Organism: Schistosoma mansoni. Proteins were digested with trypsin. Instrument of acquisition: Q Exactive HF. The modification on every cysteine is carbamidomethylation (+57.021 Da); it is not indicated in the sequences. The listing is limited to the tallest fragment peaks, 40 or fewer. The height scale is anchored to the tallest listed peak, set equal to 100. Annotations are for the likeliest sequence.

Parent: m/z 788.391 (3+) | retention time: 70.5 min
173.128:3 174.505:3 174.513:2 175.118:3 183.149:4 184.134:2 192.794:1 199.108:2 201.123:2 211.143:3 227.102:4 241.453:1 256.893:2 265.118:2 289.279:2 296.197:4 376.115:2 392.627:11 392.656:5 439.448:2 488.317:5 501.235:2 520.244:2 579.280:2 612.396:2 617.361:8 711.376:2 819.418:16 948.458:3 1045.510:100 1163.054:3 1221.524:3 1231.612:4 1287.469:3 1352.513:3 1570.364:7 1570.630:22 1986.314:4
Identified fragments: y9 (1045.51) | y7 (819.42) | y5 (617.36) | y4 (488.32) | int(PE) (227.10) | int(PI-CO) (183.15) | y11 (1231.61) | y8 (948.46) | y1 (175.12) | int(PI) (211.14) | int(LS-CO) (173.13) | int(PE-CO) (199.11) | a2 (265.12) | int(LS) (201.12)
Interpretation: EYNDSSPIILSVPESDEISIR
Est. probability: 90%
Other possibilities: n/a
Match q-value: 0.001 | Precursor neutral mass: 2362.151 Da | Order not fixed by the main ion series: E1-L10, S11-V12, S15-D16, I18-I20